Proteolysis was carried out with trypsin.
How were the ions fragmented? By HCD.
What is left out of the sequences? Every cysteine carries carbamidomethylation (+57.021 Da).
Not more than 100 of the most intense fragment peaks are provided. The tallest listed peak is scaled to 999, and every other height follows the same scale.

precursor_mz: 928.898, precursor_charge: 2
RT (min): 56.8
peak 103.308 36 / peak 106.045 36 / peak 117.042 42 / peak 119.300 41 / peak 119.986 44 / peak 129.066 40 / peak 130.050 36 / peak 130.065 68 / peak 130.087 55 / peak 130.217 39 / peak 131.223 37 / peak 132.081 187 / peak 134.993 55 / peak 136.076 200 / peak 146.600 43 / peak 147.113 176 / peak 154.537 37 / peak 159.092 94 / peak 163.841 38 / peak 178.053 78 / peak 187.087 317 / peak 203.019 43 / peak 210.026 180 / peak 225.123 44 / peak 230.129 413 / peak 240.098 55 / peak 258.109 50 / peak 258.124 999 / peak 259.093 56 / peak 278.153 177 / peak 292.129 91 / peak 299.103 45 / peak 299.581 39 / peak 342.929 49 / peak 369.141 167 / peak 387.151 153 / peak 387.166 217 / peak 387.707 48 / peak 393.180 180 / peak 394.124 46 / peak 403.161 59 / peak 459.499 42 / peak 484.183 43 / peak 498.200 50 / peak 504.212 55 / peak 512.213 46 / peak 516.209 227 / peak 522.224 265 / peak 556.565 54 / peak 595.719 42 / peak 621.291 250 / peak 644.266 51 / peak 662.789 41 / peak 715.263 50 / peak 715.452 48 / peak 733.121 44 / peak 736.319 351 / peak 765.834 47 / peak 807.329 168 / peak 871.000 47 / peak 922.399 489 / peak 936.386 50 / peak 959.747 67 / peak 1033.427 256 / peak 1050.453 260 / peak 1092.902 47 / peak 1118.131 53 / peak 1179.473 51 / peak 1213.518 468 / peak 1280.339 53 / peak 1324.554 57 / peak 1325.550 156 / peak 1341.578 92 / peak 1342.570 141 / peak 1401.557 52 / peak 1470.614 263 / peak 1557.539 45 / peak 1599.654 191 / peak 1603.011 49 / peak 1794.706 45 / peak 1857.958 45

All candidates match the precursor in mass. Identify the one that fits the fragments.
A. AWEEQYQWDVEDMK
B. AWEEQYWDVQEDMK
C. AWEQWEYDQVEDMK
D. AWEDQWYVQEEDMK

Chosen: A (AWEEQYQWDVEDMK). Count the b and y ions that match: 17 for A, 14 for B, 10 for C and 8 for D.

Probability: 99%
Peak labels: b2 at 258.124; y7 at 922.399; y9 at 1213.518; a2 at 230.129; y6 at 736.319; y4 at 522.224; y11 at 1470.614; y8 at 1050.453; y8-NH3 at 1033.427; y5 at 621.291; b4 at 516.209; b3 at 387.166; immonium Y at 136.076; y12 at 1599.654; y3 at 393.180; y2 at 278.153; y1 at 147.113; b6 at 807.329; internal EEQ-H2O at 369.141; internal EEQ at 387.151; y10 M+1 at 1342.570; immonium W at 159.092; y10 at 1341.578; internal QY at 292.129; y10-NH3 at 1324.554; internal EE at 259.093; internal EQ-H2O at 240.098; y4-H2O at 504.212; y1-NH3 at 130.087; b5 at 644.266; internal EQ at 258.109; b4-H2O at 498.200